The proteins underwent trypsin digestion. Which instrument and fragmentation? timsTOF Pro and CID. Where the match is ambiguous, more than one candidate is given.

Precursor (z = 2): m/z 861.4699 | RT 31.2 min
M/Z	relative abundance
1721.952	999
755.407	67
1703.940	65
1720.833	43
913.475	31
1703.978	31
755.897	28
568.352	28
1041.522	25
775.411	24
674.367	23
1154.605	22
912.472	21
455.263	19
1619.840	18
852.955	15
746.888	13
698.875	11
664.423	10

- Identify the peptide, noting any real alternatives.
  * LVNQLLEHTQAQATR (very high, 99%)

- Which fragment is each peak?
  precursor = 1721.952, y_13++ = 755.407, b_5 = 568.352, y_9 = 1041.522, y_7 = 775.411, y_6 = 674.367, y_10 = 1154.605, y_8 = 912.472, b_4 = 455.263, precursor-NH3++ = 852.955, y_13-NH3++ = 746.888, b_6-NH3 = 664.423

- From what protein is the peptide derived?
  Eukaryotic translation initiation factor 3 subunit E (TIF3E1, Q9C5Z3), residues 427 to 441.

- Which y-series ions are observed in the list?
  y6, y7, y8, y9, y10 and y13.

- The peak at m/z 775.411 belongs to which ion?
  Identity of m/z 775.411: y_7 - the last 7 residues (TQAQATR), charge 1+.